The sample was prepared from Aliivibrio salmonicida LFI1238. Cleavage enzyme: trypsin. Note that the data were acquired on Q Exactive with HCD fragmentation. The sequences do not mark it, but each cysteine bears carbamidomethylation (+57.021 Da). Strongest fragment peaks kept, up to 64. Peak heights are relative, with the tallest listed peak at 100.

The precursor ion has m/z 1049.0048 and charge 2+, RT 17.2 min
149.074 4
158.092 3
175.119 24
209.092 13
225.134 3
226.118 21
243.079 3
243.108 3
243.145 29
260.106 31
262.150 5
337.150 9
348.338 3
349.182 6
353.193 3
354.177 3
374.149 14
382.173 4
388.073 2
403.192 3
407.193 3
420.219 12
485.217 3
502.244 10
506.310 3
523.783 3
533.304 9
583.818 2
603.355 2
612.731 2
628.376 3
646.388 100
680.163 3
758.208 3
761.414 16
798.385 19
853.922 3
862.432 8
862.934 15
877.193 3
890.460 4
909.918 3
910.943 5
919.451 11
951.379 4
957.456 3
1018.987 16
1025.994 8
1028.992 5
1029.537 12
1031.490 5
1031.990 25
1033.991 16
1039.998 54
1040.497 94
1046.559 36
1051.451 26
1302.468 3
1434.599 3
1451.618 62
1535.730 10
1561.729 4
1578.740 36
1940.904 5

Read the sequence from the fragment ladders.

The precursor at m/z 1049.0048, charge 2+, has a neutral mass of 2095.995 Da.

y ladder, read from the C-terminal end, beginning with water plus a proton (19.018):
y1 175.119: +156.101 = R
y2 262.150: +87.031 = S
y3 349.182: +87.032 = S
y4 420.219: +71.037 = A
y5 533.304: +113.085 = L/I
y6 646.388: +113.084 = L/I
y7 761.414: +115.026 = D
y8 890.460: +129.046 = E
y9 1046.559: +156.099 = R
Step from the final y ion to the whole peptide (MH+): 1050.44 = an unassigned stretch

b ladder, starting at 1.007 for a proton, read from the N-terminus:
b2 260.106: +259.099 = a mass that would fit C(+57.02) + V, or M + Q
b3 374.149: +114.043 = N
b4 502.244: +128.095 = K
b ion 1051.451: +549.207 = an unassigned stretch
b ion 1451.618: +400.167 = an unassigned stretch

Partial sequence: [259.099]NK[549.207]REDLLASSR. Any L could be I.

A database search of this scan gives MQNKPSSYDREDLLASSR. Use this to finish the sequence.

259.099: MQ, 259.099 by calculation
549.207: PSSYD, 549.207 by calculation
Whole peptide: calculated 2095.996 Da, measured 2095.995.

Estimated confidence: very high
Peaks accounted for:
- y_1 +R, 175.119
- y_2 +S, 262.150
- y_3 +S, 349.182
- y_4 +A, 420.219
- y_5 +L, 533.304
- y_6 +L, 646.388
- y_7 +D, 761.414
- y_8 +E, 890.460
- y_9 +R, 1046.559
- y_9++, 523.783
- y_14++, 798.385
- y_15++ +K, 862.432
- y_16++ +N, 919.451
- b_2 +MQ, 260.106
- b_3 +N, 374.149
- b_4 +K, 502.244
- b_9, 1051.451
- b_12 +RED, 1451.618
- y_1-NH3, 158.092
- y_4-NH3, 403.192
- y_6-H2O, 628.376
- y_9-NH3, 1029.537
- y_14-NH3, 1578.740
- y_15-NH3++, 853.922
- y_16-NH3++, 910.943
- b_2-NH3, 243.079
- b_4-NH3, 485.217
- b_12-NH3, 1434.599
- b_16-NH3++, 909.918
- prec-H2O++, 1039.998
- prec-NH3++, 1040.497
- internal QN, 243.108
- internal NK, 243.145
- y_15++ iso1, 862.934